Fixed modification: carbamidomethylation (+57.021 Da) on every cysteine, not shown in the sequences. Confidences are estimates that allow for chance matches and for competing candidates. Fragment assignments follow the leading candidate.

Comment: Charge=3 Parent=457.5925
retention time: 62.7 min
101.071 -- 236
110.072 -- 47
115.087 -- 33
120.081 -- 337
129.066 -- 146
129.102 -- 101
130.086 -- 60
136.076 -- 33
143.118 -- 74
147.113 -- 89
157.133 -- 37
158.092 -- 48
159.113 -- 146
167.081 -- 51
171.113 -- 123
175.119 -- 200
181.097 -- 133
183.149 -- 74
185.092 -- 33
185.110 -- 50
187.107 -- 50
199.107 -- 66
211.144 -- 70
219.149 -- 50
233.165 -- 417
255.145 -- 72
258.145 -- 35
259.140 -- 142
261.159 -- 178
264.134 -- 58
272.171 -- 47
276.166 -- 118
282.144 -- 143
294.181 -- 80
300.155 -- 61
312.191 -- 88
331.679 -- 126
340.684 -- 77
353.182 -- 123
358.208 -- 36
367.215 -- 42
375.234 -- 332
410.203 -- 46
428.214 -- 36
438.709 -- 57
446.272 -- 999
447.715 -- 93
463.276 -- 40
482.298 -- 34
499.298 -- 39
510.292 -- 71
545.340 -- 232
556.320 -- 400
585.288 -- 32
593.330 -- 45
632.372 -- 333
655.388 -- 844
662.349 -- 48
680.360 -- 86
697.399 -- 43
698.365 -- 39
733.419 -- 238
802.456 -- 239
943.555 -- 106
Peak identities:
175.119 → y1 +R
276.166 → y2 +T
375.234 → y3 +V
446.272 → y4 +A
545.340 → y5 +V
632.372 → y6 +S
733.419 → y7 +T
367.215 → y7++
943.555 → y9 +PL
129.066 → b2 +GA
428.214 → b5 +PTT
158.092 → y1-NH3
259.140 → y2-NH3
358.208 → y3-NH3
463.276 → y9-H2O++
410.203 → b5-H2O
101.071 → a2
258.145 → internal SVA
282.144 → internal PTT-H2O
294.181 → internal TPL-H2O
300.155 → internal PTT
312.191 → internal TPL
510.292 → internal PTTPL
Hits:
#1 GAPTTPLTSVAVTR [very strong, 99%]
Mods: none | Precursor mass error: -0.6 ppm | Organism: Dicentrarchus labrax | Order not fixed by the main ion series: G1-A2, P3-T5, P6-L7

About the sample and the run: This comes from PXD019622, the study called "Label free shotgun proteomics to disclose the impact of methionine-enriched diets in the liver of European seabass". The biological material was derived from Dicentrarchus labrax. Proteins were proteolysed with trypsin. Spectrometer: Q Exactive.